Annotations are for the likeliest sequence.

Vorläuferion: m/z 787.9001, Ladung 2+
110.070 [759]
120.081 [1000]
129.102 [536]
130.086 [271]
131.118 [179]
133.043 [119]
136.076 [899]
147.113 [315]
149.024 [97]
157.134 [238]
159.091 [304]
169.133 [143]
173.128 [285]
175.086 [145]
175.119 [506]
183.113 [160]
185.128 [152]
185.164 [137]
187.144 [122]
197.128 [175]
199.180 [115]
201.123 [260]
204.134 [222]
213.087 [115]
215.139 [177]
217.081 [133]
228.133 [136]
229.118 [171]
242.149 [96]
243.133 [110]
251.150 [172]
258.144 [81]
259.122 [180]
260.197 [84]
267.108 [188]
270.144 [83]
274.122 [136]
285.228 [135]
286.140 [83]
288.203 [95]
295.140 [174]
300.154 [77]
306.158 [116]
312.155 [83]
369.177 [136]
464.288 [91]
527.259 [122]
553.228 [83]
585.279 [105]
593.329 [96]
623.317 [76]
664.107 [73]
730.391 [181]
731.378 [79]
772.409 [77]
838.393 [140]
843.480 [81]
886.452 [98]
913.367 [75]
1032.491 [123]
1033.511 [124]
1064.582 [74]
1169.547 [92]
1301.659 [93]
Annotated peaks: imm. H = 110.07, imm. F = 120.08, y1-H2O = 129.10, y1-NH3 = 130.09, imm. C(cam) = 133.04, y1 = 147.11, y2 = 204.13, b2 = 274.12, y4 = 464.29, internal-LHEF = 527.26, y5 = 593.33, y6 = 730.39, y7 = 843.48, y11 = 1301.66
Candidate peptides:
  IC[+57.0215]SEELLHEFLGK (very strong)
Chemical formula: C70H111N17O22S
Calculated monoisotopic mass: 1573.7810 Da
Mass error: +2.9 ppm
Share of listed intensity explained: 34%
Neutral mass: 1573.786 Da
Stretches of unproven order: I1-C2, S3-L6, F10-L11

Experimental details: The sample was obtained from Schistosoma mansoni. Conditions of this sample: material: male posterior third (back end); time: adult, 45 days after mouse infection; sex: male. The digesting enzyme was trypsin.